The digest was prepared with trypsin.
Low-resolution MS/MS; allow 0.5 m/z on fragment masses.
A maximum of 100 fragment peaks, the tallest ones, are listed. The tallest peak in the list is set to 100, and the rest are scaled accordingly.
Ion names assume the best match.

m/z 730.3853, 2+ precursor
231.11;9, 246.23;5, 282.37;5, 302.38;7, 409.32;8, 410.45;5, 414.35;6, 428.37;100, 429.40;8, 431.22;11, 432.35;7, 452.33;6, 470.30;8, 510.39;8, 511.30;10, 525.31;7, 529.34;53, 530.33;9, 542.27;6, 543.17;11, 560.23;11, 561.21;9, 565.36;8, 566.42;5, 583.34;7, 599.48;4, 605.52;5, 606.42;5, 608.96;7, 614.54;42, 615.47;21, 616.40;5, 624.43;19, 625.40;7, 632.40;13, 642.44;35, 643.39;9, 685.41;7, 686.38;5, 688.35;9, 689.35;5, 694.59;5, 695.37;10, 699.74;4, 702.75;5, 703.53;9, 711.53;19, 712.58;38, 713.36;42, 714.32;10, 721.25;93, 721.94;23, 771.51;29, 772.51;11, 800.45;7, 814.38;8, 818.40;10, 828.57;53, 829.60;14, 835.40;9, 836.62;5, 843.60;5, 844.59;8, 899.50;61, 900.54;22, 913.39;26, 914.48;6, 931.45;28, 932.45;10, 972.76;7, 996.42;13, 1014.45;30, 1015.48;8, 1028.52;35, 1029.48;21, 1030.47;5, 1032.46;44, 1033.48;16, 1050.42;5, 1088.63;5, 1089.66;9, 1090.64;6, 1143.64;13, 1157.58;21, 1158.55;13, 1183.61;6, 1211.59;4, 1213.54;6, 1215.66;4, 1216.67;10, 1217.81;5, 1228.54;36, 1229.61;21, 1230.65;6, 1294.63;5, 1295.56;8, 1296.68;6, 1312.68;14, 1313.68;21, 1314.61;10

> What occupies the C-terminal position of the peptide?
Lysine (K).

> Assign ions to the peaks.
428.37: y4, 529.34: y5, 642.44: y6, 828.57: y8, 899.50: y9, 1028.52: y10, 1143.64: y11, 561.21: b6, 632.40: b7, 818.40: b9, 931.45: b10, 1032.46: b11, 1313.68: b14, 511.30: y5-H2O, 624.43: y6-H2O, 543.17: b6-H2O, 713.36: b8-H2O, 800.45: b9-H2O, 913.39: b10-H2O, 1014.45: b11-H2O, 1295.56: b14-H2O, 721.25: precursor-H2O^2, 429.40: y4+i, 530.33: y5+i, 643.39: y6+i, 714.32: b8-H2O+i, 829.60: y8+i, 900.54: y9+i, 914.48: b10-H2O+i, 932.45: b10+i, 1015.48: b11-H2O+i, 1029.48: y10+i, 1033.48: b11+i, 1296.68: b14-H2O+i, 1314.61: b14+i

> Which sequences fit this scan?
ASGTDEAVSLTPAIK
Assignment confidence: almost certain, 99%
Other contenders: nothing close

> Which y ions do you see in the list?
y4, y5, y6, y8, y9, y10 and y11.